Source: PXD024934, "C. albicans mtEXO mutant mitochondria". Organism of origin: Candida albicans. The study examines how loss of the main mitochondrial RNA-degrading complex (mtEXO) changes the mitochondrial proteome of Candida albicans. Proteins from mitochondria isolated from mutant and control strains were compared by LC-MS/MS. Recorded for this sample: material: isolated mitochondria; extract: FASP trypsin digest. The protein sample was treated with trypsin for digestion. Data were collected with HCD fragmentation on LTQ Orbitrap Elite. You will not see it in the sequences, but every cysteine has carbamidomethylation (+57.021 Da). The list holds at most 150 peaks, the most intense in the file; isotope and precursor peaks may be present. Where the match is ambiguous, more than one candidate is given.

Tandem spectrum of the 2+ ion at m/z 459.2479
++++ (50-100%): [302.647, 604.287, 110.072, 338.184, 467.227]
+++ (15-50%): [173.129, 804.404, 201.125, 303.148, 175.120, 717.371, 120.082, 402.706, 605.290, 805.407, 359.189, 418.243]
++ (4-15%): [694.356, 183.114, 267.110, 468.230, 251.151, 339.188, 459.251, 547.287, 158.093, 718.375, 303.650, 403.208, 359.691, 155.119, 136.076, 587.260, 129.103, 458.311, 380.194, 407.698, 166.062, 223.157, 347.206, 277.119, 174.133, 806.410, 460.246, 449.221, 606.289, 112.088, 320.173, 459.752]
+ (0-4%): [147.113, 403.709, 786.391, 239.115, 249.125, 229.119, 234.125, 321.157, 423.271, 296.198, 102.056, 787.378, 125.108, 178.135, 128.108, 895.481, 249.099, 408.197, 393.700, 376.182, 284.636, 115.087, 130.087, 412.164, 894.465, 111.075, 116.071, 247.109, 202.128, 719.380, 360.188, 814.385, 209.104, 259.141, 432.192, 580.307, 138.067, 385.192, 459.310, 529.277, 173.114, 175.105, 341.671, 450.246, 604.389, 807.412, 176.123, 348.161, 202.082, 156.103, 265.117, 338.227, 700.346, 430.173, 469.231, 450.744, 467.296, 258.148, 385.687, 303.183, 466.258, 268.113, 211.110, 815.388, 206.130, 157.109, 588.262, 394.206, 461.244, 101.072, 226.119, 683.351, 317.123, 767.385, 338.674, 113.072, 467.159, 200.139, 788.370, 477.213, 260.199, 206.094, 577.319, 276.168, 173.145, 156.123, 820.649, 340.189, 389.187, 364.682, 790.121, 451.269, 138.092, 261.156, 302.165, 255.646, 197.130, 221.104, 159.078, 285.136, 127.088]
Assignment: LSLHEYR
Confidence: 99%
Alternatives: none close
Monoisotopic mass: 916.4767 Da
Mass error: +5.0 ppm
Bond coverage: 6 of 6
Order taken from the database: none
Fragment assignments: 102.06: imm(E); 110.07: imm(H); 111.08: imm(H) isotope; 112.09: imm(R-NH3); 136.08: imm(Y); 157.11: y(1)-H2O; 158.09: y(1)-NH3; 173.13: a(2); 174.13: a(2) isotope; 175.12: y(1); 176.12: y(1) isotope; 183.11: b(2)-H2O; 201.13: b(2); 202.13: b(2) isotope; 223.16: internal LH-CO; 239.12: internal HE-CO; 249.10: internal HE-H2O; 251.15: internal LH; 267.11: internal HE; 268.11: internal HE isotope; 296.20: b(3)-H2O; 302.65: y(4)²⁺; 303.15: y(4)²⁺ isotope; 303.65: y(4)²⁺ 2nd isotope; 320.17: y(2)-H2O; 321.16: y(2)-NH3; 338.18: y(2); 339.19: y(2) isotope; 340.19: y(2) 2nd isotope; 359.19: y(5)²⁺; 359.69: y(5)²⁺ isotope; 380.19: internal LHE; 393.70: y(6)-H2O²⁺; 402.71: y(6)²⁺; 403.21: y(6)²⁺ isotope; 403.71: y(6)²⁺ 2nd isotope; 412.16: internal HEY-H2O; 423.27: a(4); 430.17: internal HEY; 449.22: y(3)-H2O; 450.25: precursor-H2O²⁺; 450.74: precursor-H2O²⁺ isotope; 451.27: b(4); 459.25: precursor²⁺; 459.75: precursor²⁺ isotope; 467.23: y(3); 468.23: y(3) isotope; 469.23: y(3) 2nd isotope; 580.31: b(5); 587.26: y(4)-NH3; 588.26: y(4)-NH3 isotope; 604.29: y(4); 605.29: y(4) isotope; 606.29: y(4) 2nd isotope; 700.35: y(5)-NH3; 717.37: y(5); 718.38: y(5) isotope; 719.38: y(5) 2nd isotope; 786.39: y(6)-H2O; 787.38: y(6)-NH3; 804.40: y(6); 805.41: y(6) isotope; 806.41: y(6) 2nd isotope; 807.41: y(6) 3rd isotope